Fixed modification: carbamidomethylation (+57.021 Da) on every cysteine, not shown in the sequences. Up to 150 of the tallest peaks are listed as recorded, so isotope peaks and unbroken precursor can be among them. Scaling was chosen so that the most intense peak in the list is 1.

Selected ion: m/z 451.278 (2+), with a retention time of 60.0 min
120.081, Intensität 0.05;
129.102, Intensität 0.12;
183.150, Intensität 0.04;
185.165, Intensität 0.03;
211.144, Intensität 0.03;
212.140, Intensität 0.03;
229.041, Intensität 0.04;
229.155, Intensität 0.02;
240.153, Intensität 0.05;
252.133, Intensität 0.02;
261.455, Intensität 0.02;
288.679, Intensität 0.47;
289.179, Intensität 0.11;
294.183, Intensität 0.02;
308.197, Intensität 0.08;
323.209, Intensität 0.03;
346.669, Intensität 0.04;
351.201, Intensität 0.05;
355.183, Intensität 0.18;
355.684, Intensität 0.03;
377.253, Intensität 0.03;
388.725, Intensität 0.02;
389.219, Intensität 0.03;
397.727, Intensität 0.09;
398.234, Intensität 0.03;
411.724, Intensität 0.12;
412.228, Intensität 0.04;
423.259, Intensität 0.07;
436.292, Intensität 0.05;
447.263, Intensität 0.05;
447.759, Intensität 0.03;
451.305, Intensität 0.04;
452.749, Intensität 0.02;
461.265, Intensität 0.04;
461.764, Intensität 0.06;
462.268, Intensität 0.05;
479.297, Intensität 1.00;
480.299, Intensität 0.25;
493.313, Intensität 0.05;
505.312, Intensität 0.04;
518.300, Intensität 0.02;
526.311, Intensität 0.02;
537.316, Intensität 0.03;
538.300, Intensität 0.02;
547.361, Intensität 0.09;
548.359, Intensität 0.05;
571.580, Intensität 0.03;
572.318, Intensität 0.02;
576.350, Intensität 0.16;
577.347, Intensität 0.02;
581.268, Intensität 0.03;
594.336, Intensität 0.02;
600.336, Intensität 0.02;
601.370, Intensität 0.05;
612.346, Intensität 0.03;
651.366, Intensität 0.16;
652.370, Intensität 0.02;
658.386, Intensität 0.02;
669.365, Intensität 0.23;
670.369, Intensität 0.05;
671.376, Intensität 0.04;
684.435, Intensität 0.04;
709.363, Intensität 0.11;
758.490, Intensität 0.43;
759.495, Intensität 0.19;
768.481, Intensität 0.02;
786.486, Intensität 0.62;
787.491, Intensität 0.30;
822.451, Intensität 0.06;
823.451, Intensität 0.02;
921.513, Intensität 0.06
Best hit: KGPPVPPLP
Estimated probability: 99%
Calculated monoisotopic mass: 900.5433 Da
Fragment matches: 229.155 y2; 423.259 y4; 479.297 b5; 240.153 b5^2; 576.350 b6; 288.679 b6^2; 786.486 b8; 211.144 y2-H2O; 308.197 y3-H2O; 768.481 b8-H2O; 451.305 a5; 548.359 a6; 758.490 a8; 252.133 internal GPP; 294.183 internal PPV; 351.201 internal GPPV; 601.370 internal PPVPPL; 289.179 b6^2 M+1; 480.299 b5 M+1; 759.495 a8 M+1; 787.491 b8 M+1

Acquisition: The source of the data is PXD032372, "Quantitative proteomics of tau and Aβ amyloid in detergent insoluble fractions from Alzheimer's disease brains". Material from Homo sapiens was analysed. Sample details: material: frontal cortex; clinical group: Alzheimer's disease. The digestion used Lys-N. Tandem mass spectra were obtained on Orbitrap Eclipse by means of HCD fragmentation.